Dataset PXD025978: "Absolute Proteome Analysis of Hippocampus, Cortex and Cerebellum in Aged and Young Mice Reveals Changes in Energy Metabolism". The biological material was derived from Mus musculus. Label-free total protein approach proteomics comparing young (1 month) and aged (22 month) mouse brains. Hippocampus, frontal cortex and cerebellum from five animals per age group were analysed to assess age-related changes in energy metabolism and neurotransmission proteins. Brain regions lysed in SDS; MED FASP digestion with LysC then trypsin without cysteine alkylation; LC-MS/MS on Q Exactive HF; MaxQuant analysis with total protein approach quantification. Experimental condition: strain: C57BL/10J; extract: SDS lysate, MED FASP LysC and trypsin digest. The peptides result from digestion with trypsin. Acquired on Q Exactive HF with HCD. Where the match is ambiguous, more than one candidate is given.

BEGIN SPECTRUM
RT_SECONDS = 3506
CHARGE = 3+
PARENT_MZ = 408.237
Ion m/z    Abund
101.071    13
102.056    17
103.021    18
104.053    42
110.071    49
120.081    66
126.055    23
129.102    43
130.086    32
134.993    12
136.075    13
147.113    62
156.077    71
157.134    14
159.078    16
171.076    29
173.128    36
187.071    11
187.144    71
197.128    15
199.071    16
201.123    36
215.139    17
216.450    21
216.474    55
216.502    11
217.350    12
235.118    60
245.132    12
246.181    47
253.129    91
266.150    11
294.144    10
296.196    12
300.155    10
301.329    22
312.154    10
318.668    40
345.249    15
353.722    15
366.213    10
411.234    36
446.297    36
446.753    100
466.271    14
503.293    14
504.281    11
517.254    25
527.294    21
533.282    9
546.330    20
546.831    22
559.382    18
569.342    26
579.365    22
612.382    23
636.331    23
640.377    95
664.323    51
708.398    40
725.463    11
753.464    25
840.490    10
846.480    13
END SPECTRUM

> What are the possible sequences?
MGRTAFLTVVK
Confidence: secure

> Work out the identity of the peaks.
- imm. F, 120.08
- y1, 147.11
- b6, 664.32
- y2, 246.18
- y1-H2O, 129.10
- imm. M, 104.05
- y3^2, 173.13
- y4, 446.30
- y1-NH3, 130.09
- b5, 517.25
- a6, 636.33
- y10^2+i, 546.83
- y10^2, 546.33
- y5, 559.38
- y4-NH3^2, 215.14
- y3, 345.25

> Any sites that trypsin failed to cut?
1 missed: after R3.

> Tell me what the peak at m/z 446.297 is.
That's y4 at m/z 446.297, in other words the last 4 residues (TVVK), charge 1+.

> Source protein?
Calmodulin-regulated spectrin-associated protein 2 (Camsap2, Q8C1B1), residues 767 to 777.